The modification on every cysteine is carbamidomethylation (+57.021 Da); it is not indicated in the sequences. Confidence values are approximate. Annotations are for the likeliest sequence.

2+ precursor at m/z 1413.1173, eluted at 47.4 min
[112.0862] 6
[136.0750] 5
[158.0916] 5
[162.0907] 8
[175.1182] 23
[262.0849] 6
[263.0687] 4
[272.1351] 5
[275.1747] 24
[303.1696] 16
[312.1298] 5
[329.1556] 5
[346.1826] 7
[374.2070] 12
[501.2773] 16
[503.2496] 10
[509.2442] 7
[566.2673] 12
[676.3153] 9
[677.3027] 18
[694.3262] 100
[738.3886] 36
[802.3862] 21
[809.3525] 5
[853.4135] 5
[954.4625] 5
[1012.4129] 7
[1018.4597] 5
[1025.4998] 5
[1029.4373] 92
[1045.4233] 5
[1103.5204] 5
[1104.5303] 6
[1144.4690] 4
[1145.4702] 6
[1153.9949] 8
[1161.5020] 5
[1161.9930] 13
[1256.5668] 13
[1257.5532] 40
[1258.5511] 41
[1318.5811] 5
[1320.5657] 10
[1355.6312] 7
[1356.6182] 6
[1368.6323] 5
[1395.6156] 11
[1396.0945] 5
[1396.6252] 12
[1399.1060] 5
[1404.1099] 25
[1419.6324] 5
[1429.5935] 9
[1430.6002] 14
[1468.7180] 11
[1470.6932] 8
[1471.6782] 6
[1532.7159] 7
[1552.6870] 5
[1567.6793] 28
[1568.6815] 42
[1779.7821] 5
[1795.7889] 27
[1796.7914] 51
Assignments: -
Ranking: not identified
Observed mass: 2824.220 Da

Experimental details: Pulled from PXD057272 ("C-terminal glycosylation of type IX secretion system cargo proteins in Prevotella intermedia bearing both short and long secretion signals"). Sample organism: Prevotella intermedia ATCC 25611 = DSM 20706. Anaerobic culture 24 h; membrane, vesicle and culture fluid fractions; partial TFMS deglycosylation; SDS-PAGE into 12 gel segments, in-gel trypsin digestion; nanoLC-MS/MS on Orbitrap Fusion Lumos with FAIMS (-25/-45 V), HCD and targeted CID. Sample details: strain: ATCC 25611; medium: brain-heart infusion and tryptic soy broth with hemin, vitamin K and cysteine; time: 24 h growth. The proteins underwent trypsin digestion. Run on Orbitrap Fusion Lumos.